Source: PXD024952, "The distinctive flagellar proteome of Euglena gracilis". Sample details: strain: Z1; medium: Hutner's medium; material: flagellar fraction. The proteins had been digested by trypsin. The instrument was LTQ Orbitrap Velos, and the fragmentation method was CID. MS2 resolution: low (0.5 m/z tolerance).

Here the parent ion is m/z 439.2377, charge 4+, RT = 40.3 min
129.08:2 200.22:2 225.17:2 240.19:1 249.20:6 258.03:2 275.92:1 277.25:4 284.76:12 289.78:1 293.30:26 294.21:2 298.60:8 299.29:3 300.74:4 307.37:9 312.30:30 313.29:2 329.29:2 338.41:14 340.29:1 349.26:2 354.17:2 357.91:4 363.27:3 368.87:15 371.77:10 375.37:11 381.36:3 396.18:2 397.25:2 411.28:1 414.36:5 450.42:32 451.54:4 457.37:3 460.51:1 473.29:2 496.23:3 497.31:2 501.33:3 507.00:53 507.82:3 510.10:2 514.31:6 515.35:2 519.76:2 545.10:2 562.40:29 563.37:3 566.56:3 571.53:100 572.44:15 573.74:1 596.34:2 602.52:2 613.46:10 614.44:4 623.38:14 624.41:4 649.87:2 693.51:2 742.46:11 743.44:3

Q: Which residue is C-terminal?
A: It is arginine (R).

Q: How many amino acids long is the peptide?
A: 15 residues in total.

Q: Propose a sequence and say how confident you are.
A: AKEQGVEIYLPVDHR (prob. 99%)

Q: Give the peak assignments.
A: 307.37 b6²⁺; 312.30 y2; 338.41 y8³⁺; 368.87 y6²⁺; 371.77 b7²⁺; 450.42 y7²⁺; 457.37 b4; 507.00 y8²⁺; 514.31 b5; 515.35 b5+i; 566.56 b10²⁺; 571.53 y9²⁺; 613.46 b6; 614.44 b6+i; 623.38 y5; 624.41 y5+i; 742.46 b7; 743.44 b7+i